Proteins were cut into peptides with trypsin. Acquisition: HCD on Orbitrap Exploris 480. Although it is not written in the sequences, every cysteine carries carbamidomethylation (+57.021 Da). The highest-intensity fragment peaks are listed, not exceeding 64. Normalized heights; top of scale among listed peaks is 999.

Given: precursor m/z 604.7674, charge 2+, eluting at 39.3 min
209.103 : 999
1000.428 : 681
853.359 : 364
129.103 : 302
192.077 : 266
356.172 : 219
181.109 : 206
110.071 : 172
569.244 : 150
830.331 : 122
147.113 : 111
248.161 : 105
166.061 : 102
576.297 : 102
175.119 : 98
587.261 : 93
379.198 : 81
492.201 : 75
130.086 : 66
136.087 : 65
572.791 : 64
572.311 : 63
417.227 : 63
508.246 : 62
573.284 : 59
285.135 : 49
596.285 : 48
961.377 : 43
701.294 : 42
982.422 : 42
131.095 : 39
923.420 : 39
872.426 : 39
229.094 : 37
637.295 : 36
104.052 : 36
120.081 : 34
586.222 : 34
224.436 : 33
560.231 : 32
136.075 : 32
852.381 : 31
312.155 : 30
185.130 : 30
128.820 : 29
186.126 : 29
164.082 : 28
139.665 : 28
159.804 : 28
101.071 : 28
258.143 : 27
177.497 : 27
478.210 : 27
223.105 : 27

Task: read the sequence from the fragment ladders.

The 2+ precursor ion, m/z 604.7674, has neutral mass 1207.520 Da.

y ladder, read from the C-terminal end, beginning with water plus a proton (19.018):
y1 147.113: +128.095 = K
y2 248.161: +101.048 = T
y3 379.198: +131.037 = M
y4 508.246: +129.048 = E
y5 637.295: +129.049 = E
y7 853.359: +216.064 = a gap that could be D + T, or E + S
y8 1000.428: +147.069 = F
From the last y ion to the intact peptide (MH+): 208.10 = a gap that could be A + H

b ions read from the N-terminal end; the starting point is a proton (1.007):
b2 209.103: +208.096 = a gap that could be A + H
b3 356.172: +147.069 = F
b ion 701.294: +345.122 = an unresolved gap
b ion 830.331: +129.037 = E
b ion 961.377: +131.046 = M
What is left from the last b ion to MH+ less water: 229.14 = a gap that could be K + T

Together the steps give [208.096]F[216.064]EEMTK, with each open stretch written as its mass.

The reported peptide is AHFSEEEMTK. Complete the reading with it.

208.096 = AH (calculated 208.096)
216.064 = SE (calculated 216.075)
Calculated mass 1207.518 Da; observed 1207.520 Da.

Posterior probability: 0.99
Interpreted peaks:
- 104.052: Imm-M
- 110.071: Imm-H
- 120.081: Imm-F
- 129.103: y1-H2O
- 130.086: y1-NH3
- 147.113: y1
- 181.109: a2
- 209.103: b2
- 248.161: y2
- 285.135: internal HF
- 356.172: b3
- 379.198: y3
- 492.201: y8-NH3^2
- 508.246: y4
- 569.244: y9^2
- 637.295: y5
- 701.294: b6
- 830.331: b7
- 853.359: y7
- 961.377: b8
- 982.422: y8-H2O
- 1000.428: y8